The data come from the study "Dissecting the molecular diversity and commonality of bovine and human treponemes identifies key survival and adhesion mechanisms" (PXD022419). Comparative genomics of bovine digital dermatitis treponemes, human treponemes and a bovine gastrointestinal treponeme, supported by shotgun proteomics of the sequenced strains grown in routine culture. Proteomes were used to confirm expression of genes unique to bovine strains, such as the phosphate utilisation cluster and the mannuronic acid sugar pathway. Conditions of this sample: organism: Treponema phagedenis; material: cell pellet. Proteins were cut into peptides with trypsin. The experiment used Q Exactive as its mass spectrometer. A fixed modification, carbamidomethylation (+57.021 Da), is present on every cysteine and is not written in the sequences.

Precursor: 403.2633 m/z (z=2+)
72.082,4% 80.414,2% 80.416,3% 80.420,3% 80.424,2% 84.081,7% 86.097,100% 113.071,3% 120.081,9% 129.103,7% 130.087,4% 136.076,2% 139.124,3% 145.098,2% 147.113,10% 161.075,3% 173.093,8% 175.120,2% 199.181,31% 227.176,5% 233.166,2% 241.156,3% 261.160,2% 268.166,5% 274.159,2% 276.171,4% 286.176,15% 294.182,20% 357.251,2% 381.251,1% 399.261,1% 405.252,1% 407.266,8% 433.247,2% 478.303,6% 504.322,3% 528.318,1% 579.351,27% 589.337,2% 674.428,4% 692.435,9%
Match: LLTALFK
Estimated confidence: 98%
Runners-up: none close
Modifications: none
Chemical formula: C40H68N8O9
Calculated mass: 804.5109 Da
Intensity explained: 87%
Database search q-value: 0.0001
Neutral mass: 804.512 Da
Order taken from the database: none
Annotated peaks: 147.113: y1; 294.182: y2; 407.266: y3; 478.303: y4; 579.351: y5; 692.435: y6; 227.176: b2; 399.261: b4; 129.103: y1-H2O; 130.087: y1-NH3; 276.171: y2-H2O; 674.428: y6-H2O; 381.251: b4-H2O; 199.181: a2; 145.098: TA-CO internal; 173.093: TA internal; 233.166: LF-CO internal; 261.160: LF internal; 268.166: LTA-H2O internal; 286.176: LTA internal; 433.247: TALF internal; 84.081: imm K-NH3; 86.097: imm L/I; 120.081: imm F